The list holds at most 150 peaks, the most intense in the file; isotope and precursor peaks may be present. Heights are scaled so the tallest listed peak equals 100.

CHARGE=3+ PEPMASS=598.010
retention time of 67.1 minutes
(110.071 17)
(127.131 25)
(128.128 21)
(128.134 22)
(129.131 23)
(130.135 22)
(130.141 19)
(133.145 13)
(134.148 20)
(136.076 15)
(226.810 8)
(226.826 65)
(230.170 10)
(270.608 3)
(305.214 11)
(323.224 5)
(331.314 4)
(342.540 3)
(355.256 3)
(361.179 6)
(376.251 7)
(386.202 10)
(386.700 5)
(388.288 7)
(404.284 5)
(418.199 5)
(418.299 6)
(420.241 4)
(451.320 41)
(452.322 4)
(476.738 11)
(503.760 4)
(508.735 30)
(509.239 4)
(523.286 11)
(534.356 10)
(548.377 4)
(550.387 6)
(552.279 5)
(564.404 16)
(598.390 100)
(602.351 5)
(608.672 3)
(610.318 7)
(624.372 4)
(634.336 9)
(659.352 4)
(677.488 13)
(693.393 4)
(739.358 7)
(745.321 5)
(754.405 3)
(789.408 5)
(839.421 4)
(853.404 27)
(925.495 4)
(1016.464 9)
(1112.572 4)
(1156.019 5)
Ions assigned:
451.320: y1 +K(tmtpro)
564.404: y2 +L
677.488: y3 +L
376.251: b1 +(tmtpro)-A
523.286: b2 +M(ox)
610.318: b3 +S
739.358: b4 +E
853.404: b5 +N
1016.464: b6 +Y
789.408: b5-CH4SO
136.076: imm(Y)
305.214: intact tag
127.131: reporter ion
128.128: reporter ion
128.134: reporter ion
129.131: reporter ion
130.135: reporter ion
130.141: reporter ion
133.145: reporter ion
134.148: reporter ion
452.322: y1 M+1
Rank 1: (tmtpro)-AM(ox)SENYVLLK(tmtpro)
Confidence: 99%
Elemental formula: C68[13C]14H136N14[15N]4O23S
Calculated mass: 1791.0098 Da
Intensity explained: 46%
Backbone bonds with an ion: 9 of 9
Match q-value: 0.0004

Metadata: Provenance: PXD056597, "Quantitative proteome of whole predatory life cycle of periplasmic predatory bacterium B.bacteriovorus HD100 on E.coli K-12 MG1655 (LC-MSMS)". Organism(s): Bdellovibrio bacteriovorus HD100. Digestion of the proteins employed trypsin. Mass spectrometer: Orbitrap Fusion Lumos.